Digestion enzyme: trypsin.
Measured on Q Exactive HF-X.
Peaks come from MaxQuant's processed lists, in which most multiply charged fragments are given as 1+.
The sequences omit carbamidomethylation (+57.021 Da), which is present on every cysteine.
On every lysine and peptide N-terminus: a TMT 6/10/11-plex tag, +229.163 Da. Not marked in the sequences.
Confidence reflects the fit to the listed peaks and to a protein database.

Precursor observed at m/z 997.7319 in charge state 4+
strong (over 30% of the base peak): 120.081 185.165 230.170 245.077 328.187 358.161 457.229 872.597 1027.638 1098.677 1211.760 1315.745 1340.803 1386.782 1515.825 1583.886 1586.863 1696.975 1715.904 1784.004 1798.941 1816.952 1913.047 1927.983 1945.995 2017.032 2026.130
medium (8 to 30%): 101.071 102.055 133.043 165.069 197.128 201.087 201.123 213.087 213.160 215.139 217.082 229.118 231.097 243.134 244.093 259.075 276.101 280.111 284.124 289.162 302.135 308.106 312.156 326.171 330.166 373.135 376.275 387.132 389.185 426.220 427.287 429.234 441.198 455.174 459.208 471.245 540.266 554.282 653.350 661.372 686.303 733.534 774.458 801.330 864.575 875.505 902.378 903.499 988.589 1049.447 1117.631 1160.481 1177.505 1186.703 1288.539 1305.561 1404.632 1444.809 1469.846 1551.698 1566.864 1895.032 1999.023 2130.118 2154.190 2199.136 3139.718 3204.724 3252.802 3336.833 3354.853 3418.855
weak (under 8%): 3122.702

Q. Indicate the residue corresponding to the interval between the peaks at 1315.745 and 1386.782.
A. It works out to 71.037, which fits alanine (A) (residue mass 71.037).

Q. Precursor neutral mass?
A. First m/z − 1.00728, then × 4: 3986.898 Da.

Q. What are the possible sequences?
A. AKLTPGCEAEAETEAICFFVQQFTDMEHNR (confident, 99%)

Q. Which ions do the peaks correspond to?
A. b10 1515.825, b15 2017.032, b12 1715.904, b11 1586.863, b14 1945.995, cleaved tag 230.170, b9 1386.782, b13-H2O 1798.941, b8 1315.745, b14-H2O 1927.983, b13 1816.952, imm. F 120.081, b4 872.597, y5 686.303, y8 1049.447, y10 1305.561, y7 902.378, y3 426.220, y9 1177.505, imm. E 102.055, imm. C(cam) 133.043, b16 2130.118, y11 1404.632, y10-NH3 1288.539, b15-H2O 1999.023, y9-NH3 1160.481, b7 1186.703, int CFF 455.174, int AET-H2O 284.124, y2 289.162, int AET 302.135, y12 1551.698, imm. Q 101.071, y6 801.330

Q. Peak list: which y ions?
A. y2, y3, y5, y6, y7, y8, y9, y10, y11 and y12.

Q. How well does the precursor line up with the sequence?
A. The deviation from the calculated m/z of 997.7324 is -0.6 ppm.